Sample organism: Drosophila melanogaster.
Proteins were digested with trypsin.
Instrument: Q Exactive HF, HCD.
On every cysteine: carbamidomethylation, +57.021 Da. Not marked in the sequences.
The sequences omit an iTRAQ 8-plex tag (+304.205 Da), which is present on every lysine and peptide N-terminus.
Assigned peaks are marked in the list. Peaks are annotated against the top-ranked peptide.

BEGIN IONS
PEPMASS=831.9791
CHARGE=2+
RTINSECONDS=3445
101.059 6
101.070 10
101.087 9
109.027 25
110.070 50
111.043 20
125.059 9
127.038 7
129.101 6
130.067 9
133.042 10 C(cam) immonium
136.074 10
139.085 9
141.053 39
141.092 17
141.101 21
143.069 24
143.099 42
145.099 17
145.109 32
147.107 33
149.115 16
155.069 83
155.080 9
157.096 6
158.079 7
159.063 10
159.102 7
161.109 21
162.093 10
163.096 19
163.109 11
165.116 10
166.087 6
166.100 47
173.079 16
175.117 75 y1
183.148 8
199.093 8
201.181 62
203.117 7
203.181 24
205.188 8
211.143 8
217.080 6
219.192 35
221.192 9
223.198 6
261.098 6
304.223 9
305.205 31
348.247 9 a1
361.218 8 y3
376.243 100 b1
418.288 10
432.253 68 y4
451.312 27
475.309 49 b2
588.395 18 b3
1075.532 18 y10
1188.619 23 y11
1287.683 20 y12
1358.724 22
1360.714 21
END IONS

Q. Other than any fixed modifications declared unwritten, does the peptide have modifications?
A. No, there is none to report.

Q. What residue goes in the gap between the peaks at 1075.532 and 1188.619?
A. The peaks are 113.087 apart, matching leucine or isoleucine (L/I) with residue mass 113.084.

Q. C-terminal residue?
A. It is arginine (R).

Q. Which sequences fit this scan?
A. {"AVIGLCVVDASVR": "99%"}

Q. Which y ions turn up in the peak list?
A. y1, y3, y4, y10, y11 and y12.

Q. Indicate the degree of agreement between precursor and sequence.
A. We calculate m/z 831.9793, so the error is -0.3 ppm.